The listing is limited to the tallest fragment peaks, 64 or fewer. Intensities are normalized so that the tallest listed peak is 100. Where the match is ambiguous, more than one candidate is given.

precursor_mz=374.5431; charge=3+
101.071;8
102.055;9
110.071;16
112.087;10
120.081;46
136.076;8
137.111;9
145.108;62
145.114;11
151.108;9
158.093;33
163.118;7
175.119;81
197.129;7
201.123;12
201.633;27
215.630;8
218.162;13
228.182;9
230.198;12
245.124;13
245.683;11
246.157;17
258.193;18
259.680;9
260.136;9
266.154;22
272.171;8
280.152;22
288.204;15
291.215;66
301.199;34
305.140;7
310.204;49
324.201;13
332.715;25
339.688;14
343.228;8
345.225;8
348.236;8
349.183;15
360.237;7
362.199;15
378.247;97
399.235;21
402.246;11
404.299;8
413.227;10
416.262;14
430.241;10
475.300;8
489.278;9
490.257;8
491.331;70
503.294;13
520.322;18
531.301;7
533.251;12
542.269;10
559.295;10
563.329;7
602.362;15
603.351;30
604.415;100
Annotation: {"immonium Q": 101.071, "immonium E": 102.055, "immonium R-NH3": 112.087, "immonium F": 120.081, "whole tag": 145.108, "b1^2": 151.108, "y1-NH3": 158.093, "y1": 175.119, "b2^2": 215.630, "b3^2": 280.152, "y2": 288.204, "y3-NH3": 399.235, "b2-NH3": 413.227, "y3": 416.262, "a3": 531.301, "b3-NH3": 542.269, "b3": 559.295, "y4": 563.329}
Sequence: [iTRAQ4plex]-REEFQLR (very strong)
PTMs: an iTRAQ 4-plex tag on the N-terminus
Elemental formula: C46[13C]3H80N15[15N]O14
Calculated mass: 1120.6111 Da
Precursor mass error: -3.2 ppm
Intensity explained: 29%
Bond coverage: 6 of 6
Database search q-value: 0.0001
Measured neutral mass: 1120.607 Da

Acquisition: Sample organism: Mus musculus. Recorded for this sample: material: sperm; itraq mix: Cmtm4 knockout and wild type. Protein cleavage by trypsin. Instrument of acquisition: Q Exactive.